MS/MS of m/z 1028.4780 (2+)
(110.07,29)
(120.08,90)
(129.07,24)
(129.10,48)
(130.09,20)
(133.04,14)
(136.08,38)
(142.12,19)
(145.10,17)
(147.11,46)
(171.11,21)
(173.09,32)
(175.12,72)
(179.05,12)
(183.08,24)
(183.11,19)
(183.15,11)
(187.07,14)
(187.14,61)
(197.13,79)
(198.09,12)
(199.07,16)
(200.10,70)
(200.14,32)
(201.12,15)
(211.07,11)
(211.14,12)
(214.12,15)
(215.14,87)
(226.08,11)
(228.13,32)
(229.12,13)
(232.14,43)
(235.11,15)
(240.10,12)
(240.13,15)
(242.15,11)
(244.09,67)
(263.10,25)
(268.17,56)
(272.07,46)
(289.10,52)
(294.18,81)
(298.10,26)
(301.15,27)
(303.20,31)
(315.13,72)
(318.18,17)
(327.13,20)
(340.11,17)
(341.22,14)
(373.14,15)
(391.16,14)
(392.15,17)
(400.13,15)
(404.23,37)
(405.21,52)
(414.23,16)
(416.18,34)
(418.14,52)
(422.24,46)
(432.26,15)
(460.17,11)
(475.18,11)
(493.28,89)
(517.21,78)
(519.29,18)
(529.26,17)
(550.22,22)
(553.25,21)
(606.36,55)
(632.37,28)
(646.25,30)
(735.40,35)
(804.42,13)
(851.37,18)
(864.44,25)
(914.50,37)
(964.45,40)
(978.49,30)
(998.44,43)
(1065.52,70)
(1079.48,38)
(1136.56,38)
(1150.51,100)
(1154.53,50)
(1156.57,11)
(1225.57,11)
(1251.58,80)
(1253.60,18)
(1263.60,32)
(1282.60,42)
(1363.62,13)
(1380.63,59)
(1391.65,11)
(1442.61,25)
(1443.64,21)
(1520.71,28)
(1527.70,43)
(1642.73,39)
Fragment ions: 147.11 -> y1 | 294.18 -> y2 | 422.24 -> y3 | 493.28 -> y4 | 606.36 -> y5 | 735.40 -> y6 | 864.44 -> y7 | 978.49 -> y8 | 1065.52 -> y9 | 1136.56 -> y10 | 1251.58 -> y11 | 1380.63 -> y12 | 1527.70 -> y13 | 1642.73 -> y14 | 215.14 -> b2 | 414.23 -> b4 | 529.26 -> b5 | 129.10 -> y1-18 | 130.09 -> y1-17 | 404.23 -> y3-18 | 405.21 -> y3-17 | 1363.62 -> y12-17 | 197.13 -> b2-18 | 268.17 -> b3-18 | 187.14 -> a2 | 301.15 -> internal-TAQ | 315.13 -> internal-AQD | 391.16 -> internal-QDF | 392.15 -> internal-DFE | 416.18 -> internal-TAQD | 460.17 -> internal-SNEE | 120.08 -> F immonium
Candidate sequences:
* ITAQDFEDASNEELAQFK (99%)
Modifications: none | Precursor mass error: -0.9 ppm | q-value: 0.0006 | Residues the ladder does not order: I1-T2, A3-Q4

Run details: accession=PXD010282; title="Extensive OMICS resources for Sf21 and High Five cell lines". The study's record names Spodoptera frugiperda and Trichoplusia ni. Recorded for this sample: strain: Sf21; material: cells; extract: tryptic peptides, high pH reversed-phase prefractionated; method: MaxQuant Andromeda peak list, HCD FTMS. The proteins had been digested by trypsin. The software merged each recognised isotope cluster into one peak at charge 1.